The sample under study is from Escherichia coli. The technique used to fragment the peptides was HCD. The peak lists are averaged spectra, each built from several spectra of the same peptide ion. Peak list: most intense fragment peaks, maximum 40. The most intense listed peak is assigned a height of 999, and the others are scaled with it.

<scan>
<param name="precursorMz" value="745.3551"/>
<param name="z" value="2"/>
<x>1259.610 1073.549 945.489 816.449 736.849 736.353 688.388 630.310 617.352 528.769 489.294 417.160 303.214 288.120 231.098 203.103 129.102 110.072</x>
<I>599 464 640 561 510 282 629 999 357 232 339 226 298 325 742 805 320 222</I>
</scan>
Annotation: y(2) +RK at 303.214, y(3) +W at 489.294, y(4) +Q at 617.352, y(5) +A at 688.388, y(6) +Q at 816.449, y(7) +E at 945.489, y(8) +Q at 1073.549, y(10) +GE at 1259.610, y(10)++ at 630.310, b(2) +TE at 231.098, b(3) +G at 288.120, b(4) +E at 417.160, y(1)-H2O at 129.102, y(8)-NH3++ at 528.769, a(2) at 203.103, precursor-H2O++ at 736.353, precursor-NH3++ at 736.849
First choice: TEGEQEQAQWRK
Conf.: very high
Monoisotopic mass: 1488.6957 Da | Order not fixed by the main ion series: T1-E2, R11-K12